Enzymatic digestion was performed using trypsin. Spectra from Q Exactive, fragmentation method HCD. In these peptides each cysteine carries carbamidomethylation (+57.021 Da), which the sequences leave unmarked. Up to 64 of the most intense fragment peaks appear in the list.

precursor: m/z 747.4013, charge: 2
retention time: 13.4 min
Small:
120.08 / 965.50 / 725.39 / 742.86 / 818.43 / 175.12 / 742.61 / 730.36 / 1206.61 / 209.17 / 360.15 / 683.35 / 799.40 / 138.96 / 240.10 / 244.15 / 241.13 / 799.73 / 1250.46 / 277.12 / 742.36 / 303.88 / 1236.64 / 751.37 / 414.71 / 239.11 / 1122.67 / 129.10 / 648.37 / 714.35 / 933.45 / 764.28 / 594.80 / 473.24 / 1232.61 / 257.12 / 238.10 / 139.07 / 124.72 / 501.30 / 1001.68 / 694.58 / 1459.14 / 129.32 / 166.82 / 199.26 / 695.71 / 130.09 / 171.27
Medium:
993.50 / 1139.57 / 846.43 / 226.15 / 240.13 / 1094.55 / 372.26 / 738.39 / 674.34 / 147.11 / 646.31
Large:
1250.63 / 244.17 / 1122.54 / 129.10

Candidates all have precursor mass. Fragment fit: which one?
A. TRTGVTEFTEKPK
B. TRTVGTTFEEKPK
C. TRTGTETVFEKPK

C, i.e. TRTGTETVFEKPK. Matching the b and y ions to the spectrum gives 9 for A, 9 for B and 12 for C.

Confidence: almost certain, 99%
Ion assignments: b11 1250.63, y2 244.17, b10 1122.54, y1-H2O 129.10, b9 993.50, b8 846.43, y2-H2O 226.15, a10 1094.55, y3 372.26, prec-H2O++ 738.39, b12++ 674.34, y1 147.11, b6 646.31, imm F 120.08, a9 965.50, a8 818.43, b2-NH3 241.13, internal-FE 277.12, y11 1236.64, b8-H2O++ 414.71, y5 648.37, y4 501.30, y1-NH3 130.09